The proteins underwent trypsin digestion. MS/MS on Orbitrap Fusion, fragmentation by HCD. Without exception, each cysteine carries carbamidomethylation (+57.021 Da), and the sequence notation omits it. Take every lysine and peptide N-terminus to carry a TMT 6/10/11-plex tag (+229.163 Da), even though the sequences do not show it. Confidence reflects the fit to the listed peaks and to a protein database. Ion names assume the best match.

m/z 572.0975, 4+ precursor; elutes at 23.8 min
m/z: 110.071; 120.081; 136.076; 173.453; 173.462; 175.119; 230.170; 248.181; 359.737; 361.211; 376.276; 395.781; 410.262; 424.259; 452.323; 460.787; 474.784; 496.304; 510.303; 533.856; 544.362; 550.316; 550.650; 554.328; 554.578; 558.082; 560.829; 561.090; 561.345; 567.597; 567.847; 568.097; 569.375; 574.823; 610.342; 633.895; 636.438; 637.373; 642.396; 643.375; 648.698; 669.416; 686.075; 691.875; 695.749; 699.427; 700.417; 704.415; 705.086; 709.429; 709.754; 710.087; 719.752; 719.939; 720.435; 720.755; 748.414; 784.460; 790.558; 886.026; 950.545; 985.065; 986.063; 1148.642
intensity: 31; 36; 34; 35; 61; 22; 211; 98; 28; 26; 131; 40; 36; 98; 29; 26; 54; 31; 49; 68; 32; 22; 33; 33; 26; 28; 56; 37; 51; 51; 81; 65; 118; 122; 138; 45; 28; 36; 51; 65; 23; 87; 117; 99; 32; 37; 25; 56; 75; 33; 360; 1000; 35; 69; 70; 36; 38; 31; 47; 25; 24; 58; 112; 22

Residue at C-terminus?
Lysine (K).

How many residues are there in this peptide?
Peptide length = 12 residues.

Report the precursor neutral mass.
The value is 2284.361 Da, the product of (m/z − 1.00728) and 4.

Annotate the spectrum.
376.276 -> y_1+ +K, 790.558 -> y_3+ +GK, 395.781 -> y_3++, 452.323 -> y_4++ +L, 533.856 -> y_5++ +Y, 569.375 -> y_6++ +A, 633.895 -> y_7++ +E, 669.416 -> y_8++ +A, 719.939 -> y_9++ +T, 784.460 -> y_10++ +E, 642.396 -> y_11+++ +K, 361.211 -> b_1+ +M, 359.737 -> b_2++ +K, 424.259 -> b_3++ +E, 474.784 -> b_4++ +T, 510.303 -> b_5++ +A, 1148.642 -> b_6+ +E, 574.823 -> b_6++, 610.342 -> b_7++ +A, 691.875 -> b_8++ +Y, 748.414 -> b_9++ +L, 637.373 -> b_11+++ +GK, 567.597 -> prec-H2O++++, 567.847 -> prec-NH3++++, 136.076 -> imm. Y, 230.170 -> intact tag, 568.097 -> prec-NH3++++ M+1, 720.435 -> y_9++ M+1

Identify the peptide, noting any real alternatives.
{"MKETAEAYLGKK": 0.99}

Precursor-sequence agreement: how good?
The theoretical value, m/z 572.0982, yields a relative error of -1.2 ppm.